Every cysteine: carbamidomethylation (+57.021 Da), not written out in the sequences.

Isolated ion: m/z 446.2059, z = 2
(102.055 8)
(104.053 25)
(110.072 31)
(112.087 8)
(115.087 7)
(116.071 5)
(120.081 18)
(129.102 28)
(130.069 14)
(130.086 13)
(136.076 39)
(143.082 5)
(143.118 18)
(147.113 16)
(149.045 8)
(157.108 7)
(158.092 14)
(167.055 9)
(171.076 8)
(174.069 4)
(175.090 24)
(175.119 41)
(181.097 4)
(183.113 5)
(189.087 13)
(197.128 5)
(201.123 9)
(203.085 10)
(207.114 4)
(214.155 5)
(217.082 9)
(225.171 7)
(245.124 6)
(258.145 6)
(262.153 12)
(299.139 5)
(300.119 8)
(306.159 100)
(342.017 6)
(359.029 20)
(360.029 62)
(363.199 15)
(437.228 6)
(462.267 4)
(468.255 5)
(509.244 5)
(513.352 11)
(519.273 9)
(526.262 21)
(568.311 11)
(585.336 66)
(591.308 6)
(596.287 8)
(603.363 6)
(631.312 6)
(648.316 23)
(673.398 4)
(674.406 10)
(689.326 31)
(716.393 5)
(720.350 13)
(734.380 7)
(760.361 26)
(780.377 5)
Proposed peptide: MAYYTSR
Match probability: 0.99
Chemical formula: C39H58N10O12S; Monoisotopic mass: 890.3956 Da; Intensity explained: 29%; Bond coverage: 6 of 6; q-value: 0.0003; Organism: Homo sapiens; Residues whose order the peaks leave open: none
Marked peaks: 104.05 -> immonium M | 112.09 -> immonium R-NH3 | 136.08 -> immonium Y | 157.11 -> y1-H2O | 158.09 -> y1-NH3 | 175.09 -> a2 | 175.12 -> y1 | 203.09 -> b2 | 245.12 -> y2-NH3 | 262.15 -> y2 | 363.20 -> y3 | 526.26 -> y4 | 689.33 -> y5 | 760.36 -> y6

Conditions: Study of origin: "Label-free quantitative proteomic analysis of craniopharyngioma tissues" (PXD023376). The specimen is from Homo sapiens. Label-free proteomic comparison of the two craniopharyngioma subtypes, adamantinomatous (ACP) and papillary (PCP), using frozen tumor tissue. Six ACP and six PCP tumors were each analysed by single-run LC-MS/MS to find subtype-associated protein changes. Experimental condition: material: tumor tissue; clinical group: adamantinomatous craniopharyngioma. Proteins were digested with trypsin. Acquired on Q Exactive Plus with HCD.